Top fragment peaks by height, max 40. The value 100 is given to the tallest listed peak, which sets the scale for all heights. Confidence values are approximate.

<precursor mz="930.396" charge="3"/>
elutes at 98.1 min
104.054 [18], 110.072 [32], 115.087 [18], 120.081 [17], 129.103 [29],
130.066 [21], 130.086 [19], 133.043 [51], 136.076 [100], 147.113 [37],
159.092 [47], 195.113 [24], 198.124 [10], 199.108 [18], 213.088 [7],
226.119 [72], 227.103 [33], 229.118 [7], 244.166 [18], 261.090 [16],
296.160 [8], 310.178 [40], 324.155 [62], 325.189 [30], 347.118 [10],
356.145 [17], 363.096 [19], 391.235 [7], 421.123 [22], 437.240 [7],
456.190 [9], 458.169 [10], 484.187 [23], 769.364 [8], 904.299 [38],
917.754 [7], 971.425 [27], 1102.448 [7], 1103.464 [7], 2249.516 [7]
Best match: MEC(+57.02)PPEC(+57.02)PPELYALMSDC(+57.02)WIYK
Estimated confidence: very likely
Lower-ranked matches: none close
Modifications: carbamidomethylation on C3, carbamidomethylation on C7 and carbamidomethylation on C18 | Calculated monoisotopic mass: 2788.1715 Da | Bonds covered: 7 of 21 | Source protein: Tyrosine-protein kinase ZAP-70 (ZAP70, P43403) | Position in protein: 558-579 | Protein's organism: Homo sapiens | Precursor neutral mass: 2788.166 Da
Peak identities: 104.054 (immonium M) | 129.103 (y(1)-H2O) | 130.086 (y(1)-NH3) | 133.043 (immonium C(cam)) | 136.076 (immonium Y) | 147.113 (y(1)) | 159.092 (immonium W) | 261.090 (b(2)) | 310.178 (y(2)) | 324.155 (int(PPE)) | 363.096 (int(SDC(+57.02))) | 421.123 (b(3)) | 437.240 (int(PPEL)) | 484.187 (int(EC(+57.02)PP)) | 769.364 (y(5)) | 904.299 (b(7)) | 971.425 (y(7))

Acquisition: Sample source (organism): Homo sapiens. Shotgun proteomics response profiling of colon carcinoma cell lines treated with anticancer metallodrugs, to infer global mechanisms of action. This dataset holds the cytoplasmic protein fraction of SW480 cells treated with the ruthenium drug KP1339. Sample details: strain: SW480; material: cells; health: colon carcinoma; treatment: KP1339; extract: cytoplasmic fraction; method: Q Exactive shotgun proteomics. Protein cleavage by trypsin. Which fragmentation method? HCD.